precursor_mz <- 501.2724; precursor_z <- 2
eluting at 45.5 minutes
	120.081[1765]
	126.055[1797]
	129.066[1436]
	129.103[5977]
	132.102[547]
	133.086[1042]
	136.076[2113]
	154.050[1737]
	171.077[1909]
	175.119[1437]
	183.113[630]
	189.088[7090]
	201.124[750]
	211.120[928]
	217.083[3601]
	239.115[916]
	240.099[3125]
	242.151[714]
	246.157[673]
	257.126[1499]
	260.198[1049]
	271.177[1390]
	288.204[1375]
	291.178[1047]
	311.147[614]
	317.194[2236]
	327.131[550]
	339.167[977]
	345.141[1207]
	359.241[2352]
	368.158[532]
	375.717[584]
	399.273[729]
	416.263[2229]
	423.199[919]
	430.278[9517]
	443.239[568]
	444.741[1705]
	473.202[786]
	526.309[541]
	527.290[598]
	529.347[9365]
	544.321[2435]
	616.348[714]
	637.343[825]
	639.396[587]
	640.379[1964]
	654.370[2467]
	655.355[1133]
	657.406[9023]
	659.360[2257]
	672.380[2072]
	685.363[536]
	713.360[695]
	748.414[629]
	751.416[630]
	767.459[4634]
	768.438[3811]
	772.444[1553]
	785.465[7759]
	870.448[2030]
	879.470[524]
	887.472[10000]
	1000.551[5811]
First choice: SEQQVAARI
Probability correct: 0.99
Calculated mass: 1000.5302 Da | Mass error: +0.1 ppm | Share of listed intensity explained: 45% | Bonds covered: 7 of 8 | Order taken from the database: S1-E2
Peaks accounted for:
132.10 → y1
189.09 → a2
217.08 → b2
242.15 → internal VAA
257.13 → internal QQ
271.18 → y2-NH3
288.20 → y2
327.13 → b3-H2O
345.14 → b3
359.24 → y3
430.28 → y4
473.20 → b4
529.35 → y5
640.38 → y6-NH3
657.41 → y6
768.44 → y7-NH3
785.47 → y7
870.45 → b8

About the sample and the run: The sample analysed here came from Homo sapiens. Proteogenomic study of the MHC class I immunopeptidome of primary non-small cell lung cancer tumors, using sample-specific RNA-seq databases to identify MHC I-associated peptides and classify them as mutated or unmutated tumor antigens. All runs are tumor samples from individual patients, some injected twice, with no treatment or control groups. The sample: material: lung tumor tissue; clinical group: non-small cell lung carcinoma; extract: MHC class I immunoprecipitation (W6/32), eluted peptides. Digestion protocol: none (no protease). MS/MS acquired on orbitrap.